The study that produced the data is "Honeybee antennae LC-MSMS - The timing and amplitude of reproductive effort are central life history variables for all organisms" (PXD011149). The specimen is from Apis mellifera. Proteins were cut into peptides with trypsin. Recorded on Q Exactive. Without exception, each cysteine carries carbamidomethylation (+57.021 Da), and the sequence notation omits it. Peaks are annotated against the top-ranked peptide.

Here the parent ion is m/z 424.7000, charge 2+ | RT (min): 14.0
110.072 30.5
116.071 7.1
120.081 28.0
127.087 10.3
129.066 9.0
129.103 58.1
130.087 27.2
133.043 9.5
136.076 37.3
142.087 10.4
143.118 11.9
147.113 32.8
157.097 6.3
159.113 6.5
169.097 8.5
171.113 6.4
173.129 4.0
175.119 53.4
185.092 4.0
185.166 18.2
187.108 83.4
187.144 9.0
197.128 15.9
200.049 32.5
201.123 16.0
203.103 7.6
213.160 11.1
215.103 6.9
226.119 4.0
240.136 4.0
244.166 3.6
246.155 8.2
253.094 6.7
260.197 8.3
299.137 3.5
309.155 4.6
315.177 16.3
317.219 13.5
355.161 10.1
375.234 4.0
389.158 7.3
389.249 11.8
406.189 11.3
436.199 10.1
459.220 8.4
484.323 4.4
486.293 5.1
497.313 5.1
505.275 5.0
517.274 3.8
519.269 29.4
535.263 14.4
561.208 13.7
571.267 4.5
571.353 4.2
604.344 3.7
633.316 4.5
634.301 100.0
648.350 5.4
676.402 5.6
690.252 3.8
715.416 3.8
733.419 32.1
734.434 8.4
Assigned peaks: y1 = 175.119 | y2 = 246.155 | y3 = 406.189 | y4 = 519.269 | y5 = 634.301 | b2 = 215.103 | y3-17 = 389.158 | a2 = 187.108 | imm C(cam) = 133.043
Interpretation: DVDLCAR (prob. 99%)
Molecular formula: C33H57N11O13S
Theoretical neutral mass: 847.3858 Da
Precursor error: -0.4 ppm
Backbone bonds with an ion: 5 of 6
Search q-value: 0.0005
Species: Apis mellifera
Precursor neutral mass: 847.385 Da
Order taken from the database: D1-V2